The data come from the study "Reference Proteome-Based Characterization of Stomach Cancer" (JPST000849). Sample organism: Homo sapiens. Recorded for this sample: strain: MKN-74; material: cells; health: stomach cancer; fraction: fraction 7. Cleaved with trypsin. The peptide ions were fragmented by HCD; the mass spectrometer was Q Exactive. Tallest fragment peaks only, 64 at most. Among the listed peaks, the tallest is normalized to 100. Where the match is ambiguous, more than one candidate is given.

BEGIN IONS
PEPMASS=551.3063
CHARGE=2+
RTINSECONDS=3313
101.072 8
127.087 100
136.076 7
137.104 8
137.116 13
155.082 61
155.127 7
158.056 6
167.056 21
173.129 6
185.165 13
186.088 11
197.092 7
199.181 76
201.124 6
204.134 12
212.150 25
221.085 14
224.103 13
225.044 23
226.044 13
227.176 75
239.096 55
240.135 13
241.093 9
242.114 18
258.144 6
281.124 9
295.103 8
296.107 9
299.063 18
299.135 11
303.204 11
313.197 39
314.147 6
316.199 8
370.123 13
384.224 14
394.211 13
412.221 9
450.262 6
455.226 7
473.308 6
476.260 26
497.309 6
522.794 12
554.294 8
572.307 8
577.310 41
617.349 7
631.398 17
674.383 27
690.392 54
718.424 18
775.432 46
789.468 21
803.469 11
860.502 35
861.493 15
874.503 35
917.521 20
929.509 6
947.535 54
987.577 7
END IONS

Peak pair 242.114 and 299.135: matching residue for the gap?
Gap: 57.021 | Match: glycine (G) | Residue mass: 57.021

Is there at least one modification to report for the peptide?
Yes. Reportable: a heavy SILAC label on K11.

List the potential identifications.
GPSGLLTYTGK(+8.01) - 99%

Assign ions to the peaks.
127.087  a2
199.181  internal-LL-CO
227.176  internal-LL
155.082  b2
947.535  y9
690.392  y6
577.310  y5
313.197  y3
860.502  y8
476.260  y4
212.150  y2
242.114  b3
384.224  a5
137.116  y1-H2O
394.211  b5-H2O
224.103  b3-H2O
240.135  internal-SGL-H2O
522.794  y10^2+
803.469  y7
299.135  b4
281.124  b4-H2O
412.221  b5
136.076  imm(Y)
155.127  y1
258.144  internal-SGL

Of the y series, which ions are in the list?
y1, y2, y3, y4, y5, y6, y7, y8, y9 and y10.